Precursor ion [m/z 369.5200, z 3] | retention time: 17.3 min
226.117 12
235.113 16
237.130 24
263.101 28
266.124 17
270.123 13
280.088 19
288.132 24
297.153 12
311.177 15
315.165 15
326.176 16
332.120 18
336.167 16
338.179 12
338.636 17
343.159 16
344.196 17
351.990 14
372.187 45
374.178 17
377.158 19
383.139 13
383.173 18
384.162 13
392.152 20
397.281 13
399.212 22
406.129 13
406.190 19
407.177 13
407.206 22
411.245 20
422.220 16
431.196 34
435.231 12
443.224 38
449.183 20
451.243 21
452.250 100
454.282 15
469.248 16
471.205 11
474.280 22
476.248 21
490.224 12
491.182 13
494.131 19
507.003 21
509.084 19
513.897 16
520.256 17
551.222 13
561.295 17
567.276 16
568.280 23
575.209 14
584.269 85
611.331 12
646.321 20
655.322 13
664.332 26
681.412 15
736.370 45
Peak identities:
m/z 372.187: b4
m/z 443.224: b5
m/z 452.250: y4
m/z 567.276: y5
m/z 646.321: y6-H2O
m/z 664.332: y6
Leading candidate: AGDKAPDFSAK (90%)
Modified residues: none
Elemental formula: C48H75N13O17
Calculated monoisotopic mass: 1105.5404 Da
Precursor mass error: -2.0 ppm
Matched intensity: 18%
Backbone bonds with an ion: 4 of 10
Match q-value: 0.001
Protein: thioredoxin-dependent peroxiredoxin (CCNA_01745, A0A0H3C7B2)
Position in protein: 25-35
Organism: Caulobacter vibrioides
Measured neutral mass: 1105.538 Da

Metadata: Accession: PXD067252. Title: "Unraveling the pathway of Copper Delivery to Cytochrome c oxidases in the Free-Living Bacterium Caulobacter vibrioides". The sample was taken from Caulobacter vibrioides NA1000. Recorded for this sample: strain: NA1000; material: whole cells. The proteins underwent trypsin digestion. Acquisition was done on timsTOF Pro.